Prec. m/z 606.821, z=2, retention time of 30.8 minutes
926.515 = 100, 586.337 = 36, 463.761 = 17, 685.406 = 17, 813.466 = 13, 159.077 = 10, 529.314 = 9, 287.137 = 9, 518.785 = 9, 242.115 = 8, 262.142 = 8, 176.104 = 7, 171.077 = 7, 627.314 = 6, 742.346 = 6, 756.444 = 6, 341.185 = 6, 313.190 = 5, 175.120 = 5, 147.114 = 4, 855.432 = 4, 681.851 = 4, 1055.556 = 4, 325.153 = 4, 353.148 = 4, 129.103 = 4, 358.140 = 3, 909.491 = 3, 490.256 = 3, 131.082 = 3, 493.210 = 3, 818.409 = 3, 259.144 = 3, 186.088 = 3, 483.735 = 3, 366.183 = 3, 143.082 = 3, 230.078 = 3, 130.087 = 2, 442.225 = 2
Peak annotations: {"175.12": "y1", "529.31": "y5", "586.34": "y6", "685.41": "y7", "756.44": "y8", "813.47": "y9", "926.52": "y10", "463.76": "y10²⁺", "159.08": "b2", "287.14": "b3", "627.31": "b7", "909.49": "y10-NH3", "131.08": "a2", "259.14": "a3", "143.08": "P(ox)G-CO internal", "171.08": "P(ox)G internal", "186.09": "GQ internal", "242.12": "QP(ox) internal", "341.19": "P(ox)GAV internal"}
Peptide call: TGQP(ox)GAVGP(ox)AGIR
Estimated confidence: favoured
Observed mass: 1211.627 Da

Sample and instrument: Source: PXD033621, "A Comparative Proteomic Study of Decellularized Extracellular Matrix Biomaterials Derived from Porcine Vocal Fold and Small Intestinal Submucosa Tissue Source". Sample species: Sus scrofa. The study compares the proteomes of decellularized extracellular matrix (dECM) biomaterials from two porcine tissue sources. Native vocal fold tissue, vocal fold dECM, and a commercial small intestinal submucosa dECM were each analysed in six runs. Sample conditions: material: small intestinal submucosa; treatment: decellularized (commercial). Cleaved with trypsin. The experiment used Orbitrap Fusion as its mass spectrometer.